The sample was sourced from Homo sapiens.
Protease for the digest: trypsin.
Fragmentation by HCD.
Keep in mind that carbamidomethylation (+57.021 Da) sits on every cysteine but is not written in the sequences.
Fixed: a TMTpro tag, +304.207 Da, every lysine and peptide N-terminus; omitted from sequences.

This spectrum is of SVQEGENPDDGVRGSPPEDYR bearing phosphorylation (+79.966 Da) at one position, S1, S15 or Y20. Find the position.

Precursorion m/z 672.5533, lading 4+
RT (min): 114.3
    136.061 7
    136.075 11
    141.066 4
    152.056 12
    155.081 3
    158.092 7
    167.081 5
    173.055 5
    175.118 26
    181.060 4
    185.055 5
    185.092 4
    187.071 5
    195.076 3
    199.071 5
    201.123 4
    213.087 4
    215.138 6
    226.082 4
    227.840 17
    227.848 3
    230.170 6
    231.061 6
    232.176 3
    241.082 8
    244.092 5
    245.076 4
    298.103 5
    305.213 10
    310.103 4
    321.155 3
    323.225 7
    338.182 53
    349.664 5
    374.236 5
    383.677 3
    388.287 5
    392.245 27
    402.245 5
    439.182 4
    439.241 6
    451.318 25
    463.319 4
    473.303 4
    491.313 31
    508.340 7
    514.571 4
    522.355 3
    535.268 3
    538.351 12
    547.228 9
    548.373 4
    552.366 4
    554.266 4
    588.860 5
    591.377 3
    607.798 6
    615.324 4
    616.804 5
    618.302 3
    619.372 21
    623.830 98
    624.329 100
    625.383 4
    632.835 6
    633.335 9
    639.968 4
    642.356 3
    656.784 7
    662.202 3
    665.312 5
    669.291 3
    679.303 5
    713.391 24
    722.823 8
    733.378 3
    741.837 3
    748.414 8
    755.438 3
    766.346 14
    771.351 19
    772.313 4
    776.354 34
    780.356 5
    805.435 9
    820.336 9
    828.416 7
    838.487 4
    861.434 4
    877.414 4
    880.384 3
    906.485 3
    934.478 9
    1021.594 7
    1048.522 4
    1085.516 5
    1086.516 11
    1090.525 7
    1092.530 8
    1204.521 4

For y(2) at 338.182, y(5) at 679.303 and y(6) at 776.354, S15 gives a match and placement on Y20 gives none. It is S15, and not S1, that fits b(1) at 392.245, b(2) at 491.313 and b(3) at 619.372. The site turns out to be S15: SVQEGENPDDGVRGS(ph)PPEDYR.

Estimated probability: 0.99
What each peak is: {"y(1) +R": 175.118, "y(2) +Y": 338.182, "y(5) +PED": 679.303, "y(6) +P": 776.354, "y(11)^2+": 656.784, "y(14)^2+ +PDD": 820.336, "y(14)^3+": 547.228, "b(1) +S": 392.245, "b(2) +V": 491.313, "b(3) +Q": 619.372, "b(4) +E": 748.414, "b(5) +G": 805.435, "b(6) +E": 934.478, "b(7) +N": 1048.522, "y(1)-NH3": 158.092, "y(2)-NH3": 321.155, "y(11)-H3PO4^2+": 607.798, "y(12)-H3PO4^2+": 665.312, "y(13)-H3PO4^2+": 722.823, "y(14)-H3PO4^2+": 771.351, "b(2)-H2O": 473.303, "a(2)": 463.319, "a(3)": 591.377, "a(6)": 906.485, "int PPED": 439.182, "imm. Y": 136.075, "tag ion": 305.213}